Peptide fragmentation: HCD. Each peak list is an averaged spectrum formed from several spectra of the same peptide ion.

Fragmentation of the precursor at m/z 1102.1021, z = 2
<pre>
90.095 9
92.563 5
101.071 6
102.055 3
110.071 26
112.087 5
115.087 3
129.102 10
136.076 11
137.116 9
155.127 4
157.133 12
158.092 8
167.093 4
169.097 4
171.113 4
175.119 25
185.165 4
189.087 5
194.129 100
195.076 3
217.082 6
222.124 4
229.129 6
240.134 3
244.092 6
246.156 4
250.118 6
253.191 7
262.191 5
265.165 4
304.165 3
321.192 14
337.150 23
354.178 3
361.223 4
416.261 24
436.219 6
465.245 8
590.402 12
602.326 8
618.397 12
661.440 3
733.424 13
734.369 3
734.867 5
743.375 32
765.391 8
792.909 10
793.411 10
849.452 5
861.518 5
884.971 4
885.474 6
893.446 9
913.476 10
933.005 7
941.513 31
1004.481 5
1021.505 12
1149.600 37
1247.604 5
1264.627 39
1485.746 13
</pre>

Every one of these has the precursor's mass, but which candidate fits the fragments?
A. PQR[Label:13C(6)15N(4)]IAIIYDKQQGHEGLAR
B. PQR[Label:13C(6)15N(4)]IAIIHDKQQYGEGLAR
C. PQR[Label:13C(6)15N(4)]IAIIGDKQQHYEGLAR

Chosen: B (PQR[Label:13C(6)15N(4)]IAIIHDKQQYGEGLAR).

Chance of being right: 98%
Fragment assignments:
1264.627  y11
1149.600  y10
110.071  imm H
175.119  y1
416.261  y4
1021.505  y9
136.076  imm Y
893.446  y8
765.391  y7
602.326  y6
158.092  y1-NH3
101.071  imm Q
885.474  b15-H2O^2
229.129  y2-NH3
244.092  internal GEG
1247.604  y11-NH3
1004.481  y9-NH3
112.087  imm R-NH3
246.156  y2
102.055  imm E